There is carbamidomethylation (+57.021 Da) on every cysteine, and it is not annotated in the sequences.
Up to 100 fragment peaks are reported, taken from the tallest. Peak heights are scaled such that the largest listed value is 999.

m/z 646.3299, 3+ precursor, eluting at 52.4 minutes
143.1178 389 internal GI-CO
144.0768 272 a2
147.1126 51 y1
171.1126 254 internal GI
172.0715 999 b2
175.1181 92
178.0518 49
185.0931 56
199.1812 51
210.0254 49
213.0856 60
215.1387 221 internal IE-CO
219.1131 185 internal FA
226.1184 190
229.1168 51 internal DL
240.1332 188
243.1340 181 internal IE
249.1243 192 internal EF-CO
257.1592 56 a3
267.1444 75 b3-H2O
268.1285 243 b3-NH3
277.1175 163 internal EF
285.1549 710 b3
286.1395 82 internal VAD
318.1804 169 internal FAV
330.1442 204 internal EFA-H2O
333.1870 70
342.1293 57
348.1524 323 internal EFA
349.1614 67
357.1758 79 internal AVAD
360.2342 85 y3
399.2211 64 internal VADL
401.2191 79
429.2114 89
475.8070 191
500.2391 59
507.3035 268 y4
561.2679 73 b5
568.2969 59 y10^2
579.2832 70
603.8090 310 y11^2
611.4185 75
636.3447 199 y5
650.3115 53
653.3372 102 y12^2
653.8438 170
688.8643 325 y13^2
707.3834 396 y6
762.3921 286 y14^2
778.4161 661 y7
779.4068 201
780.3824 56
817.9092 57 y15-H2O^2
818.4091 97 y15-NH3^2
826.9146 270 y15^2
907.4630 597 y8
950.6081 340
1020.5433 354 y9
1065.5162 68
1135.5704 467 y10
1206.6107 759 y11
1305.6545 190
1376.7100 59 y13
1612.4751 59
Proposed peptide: NGIEFAVADLEAAEFGRK
Assignment confidence: high, 99%
Elemental formula: C86H133N23O28
Calculated monoisotopic mass: 1935.9690 Da
Precursor error: -0.6 ppm
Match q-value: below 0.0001
Organism: Amycolatopsis mediterranei
Observed mass: 1935.968 Da

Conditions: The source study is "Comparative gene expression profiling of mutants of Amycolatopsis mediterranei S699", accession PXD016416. Sample: Amycolatopsis mediterranei S699. Sample conditions: material: cells. Enzymatic digestion was performed using trypsin. Spectra from Q Exactive.